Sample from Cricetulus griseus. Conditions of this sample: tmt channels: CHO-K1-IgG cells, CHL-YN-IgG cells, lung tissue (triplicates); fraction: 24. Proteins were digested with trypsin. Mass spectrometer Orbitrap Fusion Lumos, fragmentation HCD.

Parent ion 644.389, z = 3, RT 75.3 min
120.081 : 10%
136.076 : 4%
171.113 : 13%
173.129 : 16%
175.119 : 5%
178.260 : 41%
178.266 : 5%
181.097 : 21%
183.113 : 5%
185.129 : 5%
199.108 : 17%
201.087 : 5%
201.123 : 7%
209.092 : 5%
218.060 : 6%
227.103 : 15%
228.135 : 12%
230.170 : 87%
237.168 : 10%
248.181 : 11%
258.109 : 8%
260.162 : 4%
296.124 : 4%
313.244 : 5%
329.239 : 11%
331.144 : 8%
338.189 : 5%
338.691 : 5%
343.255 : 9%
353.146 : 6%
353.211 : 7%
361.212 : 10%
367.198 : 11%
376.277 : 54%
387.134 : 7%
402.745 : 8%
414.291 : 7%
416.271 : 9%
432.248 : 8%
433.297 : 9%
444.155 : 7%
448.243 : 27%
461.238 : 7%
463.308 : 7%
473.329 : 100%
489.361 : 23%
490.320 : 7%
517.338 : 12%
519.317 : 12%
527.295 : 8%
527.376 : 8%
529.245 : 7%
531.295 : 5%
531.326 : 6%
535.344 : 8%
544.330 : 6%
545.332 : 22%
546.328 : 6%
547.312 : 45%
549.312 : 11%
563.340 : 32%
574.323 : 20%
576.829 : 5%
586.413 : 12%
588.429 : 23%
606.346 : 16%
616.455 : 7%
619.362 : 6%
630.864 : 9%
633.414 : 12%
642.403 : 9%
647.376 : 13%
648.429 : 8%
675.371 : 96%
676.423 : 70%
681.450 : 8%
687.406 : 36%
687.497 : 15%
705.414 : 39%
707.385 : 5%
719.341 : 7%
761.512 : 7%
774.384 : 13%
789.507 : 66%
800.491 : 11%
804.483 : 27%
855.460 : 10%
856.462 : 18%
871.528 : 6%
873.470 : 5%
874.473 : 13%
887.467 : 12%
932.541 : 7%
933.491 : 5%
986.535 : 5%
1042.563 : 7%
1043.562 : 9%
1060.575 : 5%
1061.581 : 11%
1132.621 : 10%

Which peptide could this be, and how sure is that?
[TMT6plex]-VSFLIPEC[Carbamidomethyl]GLLPK[TMT6plex] (0.99)

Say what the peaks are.
- 120.081: imm(F)
- 230.170: tag ion
- 237.168: y2++
- 329.239: b1
- 331.144: internal-C[Carbamidomethyl]GL
- 376.277: y1
- 387.134: internal-PEC[Carbamidomethyl]
- 416.271: b2
- 444.155: internal-PEC[Carbamidomethyl]G
- 473.329: y2
- 535.344: a3
- 545.332: b3-H2O
- 563.340: b3
- 586.413: y3
- 619.362: y9-H2O++
- 648.429: a4
- 676.423: b4
- 761.512: a5
- 789.507: b5

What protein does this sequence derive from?
Ribonuclease P 40 subunit (Rpp40, G3GZ25), residues 42 to 54; number of other genes with the same peptide: 1.